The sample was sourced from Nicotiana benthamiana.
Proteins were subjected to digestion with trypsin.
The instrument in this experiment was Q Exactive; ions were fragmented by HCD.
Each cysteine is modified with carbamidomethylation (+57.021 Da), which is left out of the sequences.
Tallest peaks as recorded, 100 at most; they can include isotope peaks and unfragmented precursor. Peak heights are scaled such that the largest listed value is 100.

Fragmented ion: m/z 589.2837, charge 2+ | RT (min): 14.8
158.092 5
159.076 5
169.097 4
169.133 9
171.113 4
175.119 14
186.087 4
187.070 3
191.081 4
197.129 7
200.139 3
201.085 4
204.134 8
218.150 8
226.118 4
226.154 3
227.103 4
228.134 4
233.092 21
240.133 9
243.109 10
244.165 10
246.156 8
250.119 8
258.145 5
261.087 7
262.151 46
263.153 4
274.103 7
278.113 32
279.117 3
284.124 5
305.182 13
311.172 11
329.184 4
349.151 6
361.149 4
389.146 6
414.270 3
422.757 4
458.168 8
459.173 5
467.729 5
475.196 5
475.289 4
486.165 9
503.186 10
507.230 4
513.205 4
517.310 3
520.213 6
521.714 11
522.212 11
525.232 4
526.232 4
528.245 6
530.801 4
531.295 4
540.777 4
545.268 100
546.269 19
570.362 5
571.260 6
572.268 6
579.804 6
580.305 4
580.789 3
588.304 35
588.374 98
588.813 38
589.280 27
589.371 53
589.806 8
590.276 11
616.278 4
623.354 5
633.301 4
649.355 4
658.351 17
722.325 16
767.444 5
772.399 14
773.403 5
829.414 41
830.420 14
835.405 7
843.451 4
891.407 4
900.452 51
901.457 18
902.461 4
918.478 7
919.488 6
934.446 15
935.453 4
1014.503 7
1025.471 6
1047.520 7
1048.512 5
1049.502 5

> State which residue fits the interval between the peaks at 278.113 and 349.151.
Measured gap 71.038 versus residue mass 71.037: a match to alanine (A).

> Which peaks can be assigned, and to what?
175.12 -> y1 +R, 262.15 -> y2 +S, 545.27 -> y5 +PAD, 658.35 -> y6 +I, 772.40 -> y7 +N, 829.41 -> y8 +G, 900.45 -> y9 +A, 1014.50 -> y10 +N, 278.11 -> b2 +YN, 349.15 -> b3 +A, 520.21 -> b5 +GN, 633.30 -> b6 +I, 158.09 -> y1-NH3, 528.25 -> y5-NH3, 261.09 -> b2-NH3, 389.15 -> b4-NH3, 503.19 -> b5-NH3, 616.28 -> b6-NH3, 250.12 -> a2, 589.28 -> parent++, 159.08 -> internal-AD-CO, 169.10 -> internal-PA, 186.09 -> internal-NA, 187.07 -> internal-AD, 200.14 -> internal-NI-CO, 228.13 -> internal-NI, 243.11 -> internal-NAG, 274.10 -> internal-ADS, 284.12 -> internal-PAD, 263.15 -> y2 isotope, 279.12 -> b2 isotope, 546.27 -> y5 isotope, 773.40 -> y7 isotope, 830.42 -> y8 isotope, 901.46 -> y9 isotope, 902.46 -> y9 2nd isotope

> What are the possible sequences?
1. YNAGNIPADSR	near certain

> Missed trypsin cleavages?
None.

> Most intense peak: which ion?
At m/z 545.268: y5, corresponding to the last 5 residues (PADSR), charge 1+.